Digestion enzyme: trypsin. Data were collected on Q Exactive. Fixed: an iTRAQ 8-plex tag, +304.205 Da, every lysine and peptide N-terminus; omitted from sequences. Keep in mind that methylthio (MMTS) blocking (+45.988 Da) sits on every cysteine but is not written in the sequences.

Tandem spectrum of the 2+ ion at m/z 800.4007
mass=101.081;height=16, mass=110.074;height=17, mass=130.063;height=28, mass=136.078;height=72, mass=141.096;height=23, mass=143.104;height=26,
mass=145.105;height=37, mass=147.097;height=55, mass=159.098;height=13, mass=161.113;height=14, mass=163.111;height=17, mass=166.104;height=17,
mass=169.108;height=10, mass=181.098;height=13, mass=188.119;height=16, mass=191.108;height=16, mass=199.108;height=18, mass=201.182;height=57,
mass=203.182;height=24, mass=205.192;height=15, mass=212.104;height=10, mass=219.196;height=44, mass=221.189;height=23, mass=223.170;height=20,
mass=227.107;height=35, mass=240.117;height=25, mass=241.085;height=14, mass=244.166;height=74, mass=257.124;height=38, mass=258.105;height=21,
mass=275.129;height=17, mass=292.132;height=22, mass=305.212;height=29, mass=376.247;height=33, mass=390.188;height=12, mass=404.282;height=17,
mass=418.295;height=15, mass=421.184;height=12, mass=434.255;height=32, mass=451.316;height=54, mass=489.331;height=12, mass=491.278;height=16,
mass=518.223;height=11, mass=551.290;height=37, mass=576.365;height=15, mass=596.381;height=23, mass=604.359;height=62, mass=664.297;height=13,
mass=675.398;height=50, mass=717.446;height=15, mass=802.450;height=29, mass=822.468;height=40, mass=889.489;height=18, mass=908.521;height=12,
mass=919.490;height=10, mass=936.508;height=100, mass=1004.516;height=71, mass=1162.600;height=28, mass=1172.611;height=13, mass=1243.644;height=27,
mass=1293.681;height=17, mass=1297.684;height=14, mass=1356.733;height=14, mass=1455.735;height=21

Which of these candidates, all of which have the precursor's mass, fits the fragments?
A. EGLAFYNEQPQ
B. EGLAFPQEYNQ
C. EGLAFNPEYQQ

C; EGLAFNPEYQQ. Tally of matched b and y ions: 5 for A, 5 for B and 8 for C.

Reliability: 99%
Annotated peaks: 936.51 = b6, 136.08 = imm Y, 604.36 = b3, 675.40 = b4, 822.47 = b5, 257.12 = y2-H2O, 434.26 = b1, 305.21 = whole tag, 1162.60 = b8, 258.11 = y2-NH3, 491.28 = b2, 576.37 = a3, 664.30 = y5, 908.52 = a6, 518.22 = int PEYQ, 919.49 = b6-NH3